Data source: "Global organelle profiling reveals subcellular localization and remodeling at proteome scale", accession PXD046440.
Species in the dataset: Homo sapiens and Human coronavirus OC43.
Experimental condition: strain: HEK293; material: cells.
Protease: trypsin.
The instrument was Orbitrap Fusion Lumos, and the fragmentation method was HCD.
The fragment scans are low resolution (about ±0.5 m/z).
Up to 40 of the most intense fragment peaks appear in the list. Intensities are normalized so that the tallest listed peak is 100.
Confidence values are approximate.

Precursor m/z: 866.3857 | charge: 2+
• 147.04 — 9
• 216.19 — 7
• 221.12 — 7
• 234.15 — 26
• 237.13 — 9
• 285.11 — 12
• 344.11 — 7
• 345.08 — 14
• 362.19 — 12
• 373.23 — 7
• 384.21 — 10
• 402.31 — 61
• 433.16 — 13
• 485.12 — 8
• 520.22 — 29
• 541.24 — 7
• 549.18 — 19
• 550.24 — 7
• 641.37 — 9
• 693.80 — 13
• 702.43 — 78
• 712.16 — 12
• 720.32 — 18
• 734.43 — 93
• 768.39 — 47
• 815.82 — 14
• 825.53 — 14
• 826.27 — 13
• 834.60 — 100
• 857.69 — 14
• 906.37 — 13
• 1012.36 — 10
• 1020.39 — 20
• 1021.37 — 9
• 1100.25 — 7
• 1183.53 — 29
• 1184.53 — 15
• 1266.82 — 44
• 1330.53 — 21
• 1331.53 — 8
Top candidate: TYHM[Oxidation]YNADSISAQSK 99%
Mods: oxidation on M4
Formula: C73H110N20O27S
Calculated monoisotopic mass: 1730.7570 Da
Error: -0.1 ppm
Cleavages seen: 12 of 14
Precursor neutral mass: 1730.757 Da
Peak identities: 147.04 y1, 216.19 y2-H2O, 234.15 y2, 237.13 a2, 344.11 y3-H2O, 345.08 y3-NH3, 362.19 y3, 384.21 b3-H2O, 402.31 b3, 433.16 y4, 520.22 y5, 541.24 b9-H2O^2+, 549.18 b4, 550.24 b4 M+1, 712.16 b5, 720.32 y7, 734.43 y13^2+, 815.82 y14^2+, 826.27 b6, 906.37 y9, 1012.36 b8, 1020.39 y10, 1021.37 y10 M+1, 1183.53 y11, 1184.53 y11 M+1, 1330.53 y12, 1331.53 y12 M+1